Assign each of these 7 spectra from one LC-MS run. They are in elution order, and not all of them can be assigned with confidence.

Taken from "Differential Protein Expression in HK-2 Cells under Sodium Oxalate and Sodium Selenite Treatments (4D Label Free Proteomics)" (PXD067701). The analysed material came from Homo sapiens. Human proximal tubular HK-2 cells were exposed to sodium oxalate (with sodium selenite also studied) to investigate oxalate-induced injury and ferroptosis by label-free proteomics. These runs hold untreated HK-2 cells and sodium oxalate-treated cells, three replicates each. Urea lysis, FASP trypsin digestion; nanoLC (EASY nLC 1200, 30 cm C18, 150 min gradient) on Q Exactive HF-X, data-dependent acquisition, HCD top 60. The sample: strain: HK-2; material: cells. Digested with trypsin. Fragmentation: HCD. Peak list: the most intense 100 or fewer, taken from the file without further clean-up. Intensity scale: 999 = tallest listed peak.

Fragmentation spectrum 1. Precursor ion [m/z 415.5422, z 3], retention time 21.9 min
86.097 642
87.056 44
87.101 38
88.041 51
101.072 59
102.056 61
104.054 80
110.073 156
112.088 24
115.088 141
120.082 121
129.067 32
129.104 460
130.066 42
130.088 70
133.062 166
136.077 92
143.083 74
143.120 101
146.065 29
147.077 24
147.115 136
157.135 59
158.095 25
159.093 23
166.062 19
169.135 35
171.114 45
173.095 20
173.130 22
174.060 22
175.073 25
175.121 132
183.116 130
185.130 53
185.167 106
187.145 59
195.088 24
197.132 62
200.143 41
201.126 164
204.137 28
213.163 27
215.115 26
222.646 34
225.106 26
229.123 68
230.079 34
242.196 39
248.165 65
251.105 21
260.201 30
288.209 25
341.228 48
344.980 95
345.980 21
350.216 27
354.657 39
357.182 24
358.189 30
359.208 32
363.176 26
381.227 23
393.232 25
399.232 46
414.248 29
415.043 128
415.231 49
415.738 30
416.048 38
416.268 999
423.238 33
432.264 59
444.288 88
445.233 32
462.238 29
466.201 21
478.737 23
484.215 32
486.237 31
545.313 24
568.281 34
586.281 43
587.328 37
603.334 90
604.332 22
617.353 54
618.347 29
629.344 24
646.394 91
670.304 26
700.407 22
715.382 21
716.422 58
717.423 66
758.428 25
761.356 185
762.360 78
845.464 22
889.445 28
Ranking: unidentified

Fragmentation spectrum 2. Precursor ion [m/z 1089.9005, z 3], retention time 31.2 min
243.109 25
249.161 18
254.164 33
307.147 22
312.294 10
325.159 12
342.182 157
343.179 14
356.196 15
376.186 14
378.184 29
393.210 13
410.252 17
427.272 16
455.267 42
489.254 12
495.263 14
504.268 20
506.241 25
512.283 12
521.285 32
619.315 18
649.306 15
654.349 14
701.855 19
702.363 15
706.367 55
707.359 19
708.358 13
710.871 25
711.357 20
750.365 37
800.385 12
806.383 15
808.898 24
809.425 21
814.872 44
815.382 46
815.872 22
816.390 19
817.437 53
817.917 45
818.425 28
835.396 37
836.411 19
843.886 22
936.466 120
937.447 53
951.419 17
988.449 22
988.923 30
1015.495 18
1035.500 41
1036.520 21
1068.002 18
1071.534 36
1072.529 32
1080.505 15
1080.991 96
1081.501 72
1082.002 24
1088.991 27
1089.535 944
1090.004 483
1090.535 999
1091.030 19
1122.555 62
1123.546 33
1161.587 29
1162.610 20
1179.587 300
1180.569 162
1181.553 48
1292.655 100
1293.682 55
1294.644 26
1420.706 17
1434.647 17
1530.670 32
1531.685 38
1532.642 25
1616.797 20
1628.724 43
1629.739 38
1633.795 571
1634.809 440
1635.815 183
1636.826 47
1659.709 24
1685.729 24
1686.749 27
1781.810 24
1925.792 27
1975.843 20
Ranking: unassigned

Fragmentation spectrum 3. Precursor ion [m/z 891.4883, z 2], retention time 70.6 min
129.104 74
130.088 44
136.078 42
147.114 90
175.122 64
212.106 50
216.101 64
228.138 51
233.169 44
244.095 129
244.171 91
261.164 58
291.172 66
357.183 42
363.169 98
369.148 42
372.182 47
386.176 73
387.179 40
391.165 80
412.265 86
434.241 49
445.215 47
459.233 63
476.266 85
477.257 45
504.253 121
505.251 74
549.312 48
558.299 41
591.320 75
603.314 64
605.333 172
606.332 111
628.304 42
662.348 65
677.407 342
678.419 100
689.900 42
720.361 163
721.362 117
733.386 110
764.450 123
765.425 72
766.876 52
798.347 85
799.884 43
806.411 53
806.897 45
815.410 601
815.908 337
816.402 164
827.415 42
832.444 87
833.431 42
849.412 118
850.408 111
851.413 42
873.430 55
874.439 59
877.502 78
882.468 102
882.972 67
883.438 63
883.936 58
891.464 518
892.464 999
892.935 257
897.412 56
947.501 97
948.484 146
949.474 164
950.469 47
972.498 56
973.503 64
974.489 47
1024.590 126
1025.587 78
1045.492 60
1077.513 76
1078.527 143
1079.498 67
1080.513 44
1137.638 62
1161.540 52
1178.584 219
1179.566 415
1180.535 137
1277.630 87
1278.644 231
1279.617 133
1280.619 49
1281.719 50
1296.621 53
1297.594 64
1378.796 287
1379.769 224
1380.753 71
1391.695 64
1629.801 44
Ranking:
1. QSSTPGSLFLSPPAPAPK [85%]
2. anything else [15%]
Intensity explained: 17%
Order taken from the database: Q1-S2, S3-T4, G6-L8, P12-A14, P15-A16
Explained peaks: 147.114 y1 +K, 244.171 y2 +P, 412.265 y4 +PA, 677.407 y7 +PPA, 764.450 y8 +S, 877.502 y9 +L, 1024.590 y10 +F, 1281.719 y13 +GSL, 1378.796 y14 +P, 689.900 y14²⁺, 216.101 b2 +QS, 129.104 y1-H2O, 130.088 y1-NH3, 386.176 b4-H2O, 882.468 precursor-H2O²⁺, 387.179 b4-H2O iso1, 882.972 precursor-H2O²⁺ iso1, 1025.587 y10 iso1

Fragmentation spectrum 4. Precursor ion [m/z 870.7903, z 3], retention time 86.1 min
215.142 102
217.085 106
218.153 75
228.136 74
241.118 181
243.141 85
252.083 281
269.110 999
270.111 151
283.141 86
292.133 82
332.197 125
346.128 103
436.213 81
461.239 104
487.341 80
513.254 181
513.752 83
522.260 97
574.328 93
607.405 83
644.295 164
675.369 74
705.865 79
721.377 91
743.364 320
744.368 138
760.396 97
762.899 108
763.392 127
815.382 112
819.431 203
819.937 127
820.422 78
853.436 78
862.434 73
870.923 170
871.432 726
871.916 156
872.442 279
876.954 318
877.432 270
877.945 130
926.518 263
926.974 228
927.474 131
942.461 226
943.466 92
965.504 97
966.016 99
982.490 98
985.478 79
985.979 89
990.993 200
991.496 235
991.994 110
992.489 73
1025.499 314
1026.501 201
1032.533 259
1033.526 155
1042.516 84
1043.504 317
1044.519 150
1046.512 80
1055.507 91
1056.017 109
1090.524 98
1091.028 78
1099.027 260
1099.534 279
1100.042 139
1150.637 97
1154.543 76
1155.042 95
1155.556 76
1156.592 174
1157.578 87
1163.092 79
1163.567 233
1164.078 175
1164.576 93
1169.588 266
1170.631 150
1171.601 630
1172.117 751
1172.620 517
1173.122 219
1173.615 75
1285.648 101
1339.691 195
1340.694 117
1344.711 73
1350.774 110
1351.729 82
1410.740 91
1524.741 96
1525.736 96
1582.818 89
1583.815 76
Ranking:
1. MHPDLSPHLHTEEC[+57.0215]NVLINLLK [90%]
Intensity explained: 13%
Order taken from the database: M1-H2, P3-S6, P7-L9, H10-T11, E12-K22
Explained peaks: 1344.711 y11, 1582.818 y13 +HT, 965.504 y16²⁺ +PHL, 1171.601 y20²⁺, 269.110 b2 +MH, 270.111 b2 iso1, 1583.815 y13 iso1

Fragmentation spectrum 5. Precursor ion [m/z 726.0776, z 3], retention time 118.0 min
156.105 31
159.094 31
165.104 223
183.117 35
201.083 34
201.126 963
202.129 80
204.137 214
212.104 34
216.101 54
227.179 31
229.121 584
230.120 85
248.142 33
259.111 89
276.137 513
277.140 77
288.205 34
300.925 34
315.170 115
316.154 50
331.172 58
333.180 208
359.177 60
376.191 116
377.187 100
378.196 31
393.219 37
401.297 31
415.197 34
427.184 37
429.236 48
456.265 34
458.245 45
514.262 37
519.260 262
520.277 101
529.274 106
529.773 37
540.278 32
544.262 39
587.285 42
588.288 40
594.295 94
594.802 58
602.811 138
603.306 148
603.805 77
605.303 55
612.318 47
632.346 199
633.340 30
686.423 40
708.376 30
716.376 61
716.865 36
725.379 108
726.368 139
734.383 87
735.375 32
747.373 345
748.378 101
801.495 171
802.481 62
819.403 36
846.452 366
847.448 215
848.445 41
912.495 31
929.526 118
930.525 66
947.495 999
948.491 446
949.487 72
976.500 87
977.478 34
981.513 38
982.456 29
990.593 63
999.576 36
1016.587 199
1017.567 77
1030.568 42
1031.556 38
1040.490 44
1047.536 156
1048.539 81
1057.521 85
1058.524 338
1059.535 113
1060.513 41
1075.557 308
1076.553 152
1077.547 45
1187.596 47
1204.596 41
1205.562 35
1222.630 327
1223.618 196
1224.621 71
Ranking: no reliable match

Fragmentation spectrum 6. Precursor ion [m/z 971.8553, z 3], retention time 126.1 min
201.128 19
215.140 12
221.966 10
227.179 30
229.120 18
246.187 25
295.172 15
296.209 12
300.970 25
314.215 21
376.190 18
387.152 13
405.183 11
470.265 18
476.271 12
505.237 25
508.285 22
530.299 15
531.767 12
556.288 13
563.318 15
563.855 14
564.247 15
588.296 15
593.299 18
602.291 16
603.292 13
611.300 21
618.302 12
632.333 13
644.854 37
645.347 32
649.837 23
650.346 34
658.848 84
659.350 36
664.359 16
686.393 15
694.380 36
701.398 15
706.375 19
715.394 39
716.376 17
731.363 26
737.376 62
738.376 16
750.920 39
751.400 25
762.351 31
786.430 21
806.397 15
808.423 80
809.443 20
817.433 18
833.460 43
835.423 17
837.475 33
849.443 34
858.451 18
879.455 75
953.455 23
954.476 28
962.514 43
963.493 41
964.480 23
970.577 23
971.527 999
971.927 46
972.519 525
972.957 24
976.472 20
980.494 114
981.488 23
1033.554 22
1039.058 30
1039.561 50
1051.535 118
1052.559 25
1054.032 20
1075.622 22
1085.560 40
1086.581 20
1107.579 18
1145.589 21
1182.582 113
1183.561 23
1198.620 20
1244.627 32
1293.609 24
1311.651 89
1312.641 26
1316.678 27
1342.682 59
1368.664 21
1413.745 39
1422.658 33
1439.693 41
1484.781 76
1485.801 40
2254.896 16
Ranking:
1. ILSLSWHPSGTHIAAGSIDYISVFDVK [90%]
Intensity explained: 20%
Order taken from the database: L4-W6, P8-H12, G16-S17, D19-Y20, S22-V23, F24-D25, V26-K27
Explained peaks: 246.187 y2 +VK, 508.285 y4 +FD, 694.380 y6 +SV, 1085.560 y9 +DYI, 1198.620 y10 +I, 1342.682 y12 +GS, 1413.745 y13 +A, 1484.781 y14 +A, 1039.058 y20²⁺, 1107.579 y21²⁺ +H, 227.179 b2 +IL, 314.215 b3 +S, 837.475 b7, 1316.678 b12, 658.848 b12²⁺, 715.394 b13²⁺ +I, 750.920 b14²⁺ +A, 786.430 b15²⁺ +A, 858.451 b17²⁺ +GS, 1054.032 b20²⁺ +IDY, 295.172 y5-H2O²⁺, 649.837 b12-H2O²⁺, 706.375 b13-H2O²⁺, 849.443 b17-H2O²⁺, 963.493 b19-H2O²⁺, 659.350 b12²⁺ iso1, 1039.561 y20²⁺ iso1

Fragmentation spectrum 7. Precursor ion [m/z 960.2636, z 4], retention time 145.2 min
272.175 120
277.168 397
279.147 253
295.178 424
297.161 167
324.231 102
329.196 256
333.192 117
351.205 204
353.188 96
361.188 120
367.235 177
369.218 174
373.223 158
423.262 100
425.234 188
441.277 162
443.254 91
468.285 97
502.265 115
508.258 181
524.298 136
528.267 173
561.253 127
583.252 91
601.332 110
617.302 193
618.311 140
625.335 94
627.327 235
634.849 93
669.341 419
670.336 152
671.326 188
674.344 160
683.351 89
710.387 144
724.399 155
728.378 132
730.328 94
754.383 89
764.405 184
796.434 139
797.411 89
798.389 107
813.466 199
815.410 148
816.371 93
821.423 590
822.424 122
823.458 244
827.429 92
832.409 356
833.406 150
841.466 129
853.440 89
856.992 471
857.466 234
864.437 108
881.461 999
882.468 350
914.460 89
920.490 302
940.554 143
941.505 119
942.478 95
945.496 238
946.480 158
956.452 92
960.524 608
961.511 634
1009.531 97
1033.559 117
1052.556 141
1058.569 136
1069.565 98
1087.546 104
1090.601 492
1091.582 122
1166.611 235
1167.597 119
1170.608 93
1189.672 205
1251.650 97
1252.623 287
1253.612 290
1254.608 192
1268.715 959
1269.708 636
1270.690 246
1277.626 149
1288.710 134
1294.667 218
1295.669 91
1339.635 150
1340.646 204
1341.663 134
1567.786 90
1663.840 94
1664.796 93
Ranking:
1. [-17.0265]-QLESNKIPELDMTEVVAPFM[+15.9949]ANIPLLLYPQDGPR [85%]
2. [-17.0265]-QLESNKIPELDM[+15.9949]TEVVAPFMANIPLLLYPQDGPR [5%]
The site of the modification is ambiguous.
Intensity explained: 22%
Order taken from the database: Q1-K6, P8-D11, M12-F19, M20-I23, P24-L25, P29-D31, P33-R34
Explained peaks for the leading candidate: 272.175 y2 +PR, 329.196 y3 +G, 669.341 y6 +PQD, 832.409 y7 +Y, 945.496 y8 +L, 1058.569 y9 +L, 1268.715 y11 +PL, 634.849 y11²⁺, 857.466 y15²⁺, 1294.667 y23²⁺, 683.351 b6, 796.434 b7 +I, 617.302 b11-NH3²⁺, 324.231 int(IPL), 468.285 int(KIPE), 833.406 y7 iso1, 1269.708 y11 iso1